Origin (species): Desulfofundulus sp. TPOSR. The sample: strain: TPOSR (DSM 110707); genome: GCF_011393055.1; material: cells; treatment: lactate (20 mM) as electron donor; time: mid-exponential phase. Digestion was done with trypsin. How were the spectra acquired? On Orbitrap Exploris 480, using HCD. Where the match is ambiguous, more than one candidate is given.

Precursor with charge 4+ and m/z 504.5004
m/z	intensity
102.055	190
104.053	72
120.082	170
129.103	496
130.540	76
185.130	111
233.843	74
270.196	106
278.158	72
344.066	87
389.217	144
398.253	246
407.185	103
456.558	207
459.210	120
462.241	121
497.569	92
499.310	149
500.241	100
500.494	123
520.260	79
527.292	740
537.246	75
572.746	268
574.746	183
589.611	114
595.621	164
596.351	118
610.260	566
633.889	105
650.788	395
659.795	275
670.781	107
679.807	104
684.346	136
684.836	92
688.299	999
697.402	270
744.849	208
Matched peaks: 389.22 = y5, 520.26 = y6 +M, 574.75 = y11²⁺, 610.26 = y12²⁺ +A, 659.80 = y13²⁺ +V, 688.30 = y14²⁺ +G, 744.85 = y15²⁺ +L, 270.20 = b2 +RL, 398.25 = b3 +Q, 527.29 = b4 +E, 697.40 = b6 +LG, 684.35 = b12²⁺, 650.79 = y13-H2O²⁺, 500.24 = p-NH3⁴⁺, 102.06 = Imm-E, 104.05 = Imm-M, 500.49 = p-NH3⁴⁺+i
Proposed peptides:
* RLQELGVAGYLEQMGGAKG and a calcium ion in place of two protons (+37.947 Da), position not fixed by the fragments (confidence 90%)
Neutral mass: 2013.972 Da